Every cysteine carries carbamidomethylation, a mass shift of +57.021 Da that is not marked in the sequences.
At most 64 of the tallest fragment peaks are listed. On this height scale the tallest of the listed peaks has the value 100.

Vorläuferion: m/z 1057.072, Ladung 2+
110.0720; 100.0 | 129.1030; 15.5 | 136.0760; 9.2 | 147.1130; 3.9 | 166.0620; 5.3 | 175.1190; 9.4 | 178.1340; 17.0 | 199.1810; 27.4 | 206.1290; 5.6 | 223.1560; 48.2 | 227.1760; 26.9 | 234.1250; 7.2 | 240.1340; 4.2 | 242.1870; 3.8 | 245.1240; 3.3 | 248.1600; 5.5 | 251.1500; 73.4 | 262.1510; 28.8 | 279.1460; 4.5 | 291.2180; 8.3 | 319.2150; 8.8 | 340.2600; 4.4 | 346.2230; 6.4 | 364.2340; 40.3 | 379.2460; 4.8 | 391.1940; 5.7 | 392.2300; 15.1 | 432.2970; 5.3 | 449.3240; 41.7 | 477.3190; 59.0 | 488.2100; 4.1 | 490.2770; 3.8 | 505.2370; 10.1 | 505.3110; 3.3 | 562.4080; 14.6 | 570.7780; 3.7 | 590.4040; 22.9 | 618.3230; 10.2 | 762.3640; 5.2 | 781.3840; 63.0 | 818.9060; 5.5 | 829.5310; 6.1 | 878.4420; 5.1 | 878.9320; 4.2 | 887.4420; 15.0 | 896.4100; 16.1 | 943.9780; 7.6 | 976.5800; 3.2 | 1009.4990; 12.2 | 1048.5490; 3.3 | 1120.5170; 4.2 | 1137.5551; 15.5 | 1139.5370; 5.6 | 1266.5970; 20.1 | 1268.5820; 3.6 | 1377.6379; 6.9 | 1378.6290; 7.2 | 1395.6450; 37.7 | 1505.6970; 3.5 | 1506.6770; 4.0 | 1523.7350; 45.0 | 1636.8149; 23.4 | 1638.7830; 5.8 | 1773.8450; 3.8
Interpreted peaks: 175.1190 -> y1 +R; 262.1510 -> y2 +S; 391.1940 -> y3 +E; 505.2370 -> y4 +N; 618.3230 -> y5 +L; 781.3840 -> y6 +Y; 896.4100 -> y7 +D; 1009.4990 -> y8 +L; 1137.5551 -> y9 +Q; 1266.5970 -> y10 +E; 1395.6450 -> y11 +E; 1523.7350 -> y12 +K; 762.3640 -> y12++; 1636.8149 -> y13 +L; 818.9060 -> y13++; 887.4420 -> y14++ +H; 943.9780 -> y15++ +L; 227.1760 -> b2 +II; 340.2600 -> b3 +L; 477.3190 -> b4 +H; 590.4040 -> b5 +L; 976.5800 -> b8 +KEE; 245.1240 -> y2-NH3; 488.2100 -> y4-NH3; 1120.5170 -> y9-NH3; 1377.6379 -> y11-H2O; 878.4420 -> y14-H2O++; 878.9320 -> y14-NH3++; 829.5310 -> b7-H2O; 199.1810 -> a2; 449.3240 -> a4; 562.4080 -> a5; 1048.5490 -> precursor-NH3++; 223.1560 -> int(LH-CO); 242.1870 -> int(LK); 251.1500 -> int(LH); 364.2340 -> int(ILH); 379.2460 -> int(HLK); 110.0720 -> immonium H; 136.0760 -> immonium Y
Assignment: IILHLKEEQLDYLNESR - secure
PTMs: none
Chemical formula: C94H153N25O30
Share of listed intensity explained: 84%
Bonds covered: 15 of 16
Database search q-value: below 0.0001
Protein match: Heat shock protein 80 (hsp80, Q1K7L5)
Protein's organism: Neurospora crassa
Measured neutral mass: 2112.129 Da
Stretches of unproven order: none

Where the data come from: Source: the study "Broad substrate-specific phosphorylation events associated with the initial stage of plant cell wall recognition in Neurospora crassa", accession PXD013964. organism=Neurospora crassa. Recorded for this sample: strain: FGSC 2489; genotype: wild type; medium: Vogel's salts, pre-grown on 2% sucrose; treatment: D-galacturonic acid + L-rhamnose; dose: 1 mM each; time: 2 minute. The protein sample was treated with trypsin for digestion. The mass spectrometer used for acquisition was Q Exactive.